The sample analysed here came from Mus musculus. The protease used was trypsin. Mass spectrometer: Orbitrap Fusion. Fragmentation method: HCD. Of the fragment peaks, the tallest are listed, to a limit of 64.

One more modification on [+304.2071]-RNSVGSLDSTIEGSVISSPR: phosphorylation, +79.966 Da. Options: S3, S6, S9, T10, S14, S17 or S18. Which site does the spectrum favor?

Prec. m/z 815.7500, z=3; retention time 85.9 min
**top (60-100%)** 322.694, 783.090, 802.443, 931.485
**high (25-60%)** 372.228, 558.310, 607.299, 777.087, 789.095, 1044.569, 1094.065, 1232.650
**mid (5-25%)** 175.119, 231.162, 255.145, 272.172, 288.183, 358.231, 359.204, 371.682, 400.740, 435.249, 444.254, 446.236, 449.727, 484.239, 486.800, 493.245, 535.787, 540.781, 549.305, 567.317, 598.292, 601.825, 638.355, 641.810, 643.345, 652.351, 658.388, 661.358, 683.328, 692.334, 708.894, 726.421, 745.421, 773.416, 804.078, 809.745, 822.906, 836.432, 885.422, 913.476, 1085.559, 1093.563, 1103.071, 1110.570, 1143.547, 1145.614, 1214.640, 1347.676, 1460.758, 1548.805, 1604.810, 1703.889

The modification is assigned to S3: [+304.2071]-RNS[+79.9663]VGSLDSTIEGSVISSPR. A fit to b(3)++ at 371.682, b(5)++ at 449.727 and y(16) at 1604.810 is obtained with S3 and not with S6. For b(8)++ at 607.299, y(12) at 1232.650 and y(13) at 1347.676, S3 gives a match and placement on S9 gives none. With the modification on S3 there is a fit to b(8)++ at 607.299, y(12) at 1232.650 and y(13) at 1347.676; with it on T10 there is not.

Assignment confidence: 0.99
Assignments: 931.485 (y(9)) | 783.090 (precursor-H3PO4+++) | 802.443 (y(8)) | 322.694 (b(3)-H3PO4++) | 1232.650 (y(12)) | 558.310 (b(8)-H3PO4++) | 372.228 (b(4)-H3PO4++) | 607.299 (b(8)++) | 1044.569 (y(10)) | 484.239 (b(6)-H2O++) | 255.145 (y(2)-NH3) | 446.236 (y(4)) | 1347.676 (y(13)) | 1145.614 (y(11)) | 773.416 (b(12)-H3PO4++) | 652.351 (b(10)-H3PO4++) | 745.421 (y(7)) | 1604.810 (y(16)) | 692.334 (b(10)-H2O++) | 809.745 (precursor-H2O+++) | 371.682 (b(3)++) | 288.183 (b(2)++) | 658.388 (y(6)) | 913.476 (y(9)-H2O) | 272.172 (y(2)) | 449.727 (b(5)++) | 175.119 (y(1)) | 540.781 (b(7)-H2O++) | 601.825 (b(9)-H3PO4++) | 708.894 (b(11)-H3PO4++) | 641.810 (b(9)-H2O++) | 1460.758 (y(14)) | 885.422 (b(14)-H2O++) | 359.204 (y(3)) | 444.254 (b(6)-H3PO4++) | 493.245 (b(6)++) | 400.740 (b(5)-H3PO4++) | 1703.889 (y(17)) | 598.292 (b(8)-H2O++) | 231.162 (b(1)++) | 1214.640 (y(12)-H2O)